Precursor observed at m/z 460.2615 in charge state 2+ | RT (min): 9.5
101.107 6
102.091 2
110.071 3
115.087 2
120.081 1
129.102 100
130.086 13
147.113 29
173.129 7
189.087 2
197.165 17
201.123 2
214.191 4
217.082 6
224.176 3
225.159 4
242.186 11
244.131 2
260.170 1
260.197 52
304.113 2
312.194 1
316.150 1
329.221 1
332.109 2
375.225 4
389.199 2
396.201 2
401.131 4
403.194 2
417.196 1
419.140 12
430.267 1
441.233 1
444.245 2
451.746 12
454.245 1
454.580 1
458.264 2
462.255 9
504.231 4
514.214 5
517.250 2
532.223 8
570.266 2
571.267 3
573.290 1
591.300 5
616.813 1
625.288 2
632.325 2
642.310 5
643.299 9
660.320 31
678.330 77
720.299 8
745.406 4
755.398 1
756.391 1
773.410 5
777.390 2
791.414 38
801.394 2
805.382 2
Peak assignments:
y1: 147.11
y2: 260.20
y3: 375.23
y4: 462.26
y5: 591.30
y6: 678.33
y7: 791.41
b2: 242.19
b3: 329.22
b4: 458.26
b6: 660.32
b7: 773.41
y1-H2O: 129.10
y1-NH3: 130.09
y4-H2O: 444.25
y5-H2O: 573.29
b2-H2O: 224.18
b2-NH3: 225.16
b3-NH3: 312.19
b4-NH3: 441.23
b6-H2O: 642.31
b6-NH3: 643.30
b7-H2O: 755.40
a1: 101.11
a2: 214.19
a4: 430.27
a6: 632.33
a7: 745.41
parent-NH3^2: 451.75
int(IS-CO): 173.13
int(SE-CO): 189.09
int(IS): 201.12
int(SE): 217.08
int(SES): 304.11
int(SDL): 316.15
int(ESD): 332.11
int(ISES): 417.20
int(SESD): 419.14
Peptide call: KISESDLK
Posterior probability: 99%
Share of listed intensity explained: 85%
Bond coverage: 7 of 7
Protein: Redoxin domain protein (Amuc_2173, B2UPV2)
Location: 290-297
Measured neutral mass: 918.508 Da

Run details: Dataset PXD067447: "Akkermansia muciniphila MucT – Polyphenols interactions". Taxon: Akkermansia muciniphila ATCC BAA-835. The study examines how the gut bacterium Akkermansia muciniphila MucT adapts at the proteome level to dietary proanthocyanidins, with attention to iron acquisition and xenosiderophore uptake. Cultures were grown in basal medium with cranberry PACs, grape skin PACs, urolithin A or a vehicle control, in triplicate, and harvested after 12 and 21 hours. Sample conditions: strain: MucT (ATCC BAA-835); material: cells; medium: basal medium; treatment: vehicle control; time: 12 h. The enzyme used for digestion was trypsin. Precursors were fragmented using HCD; instrument: Orbitrap Exploris 480.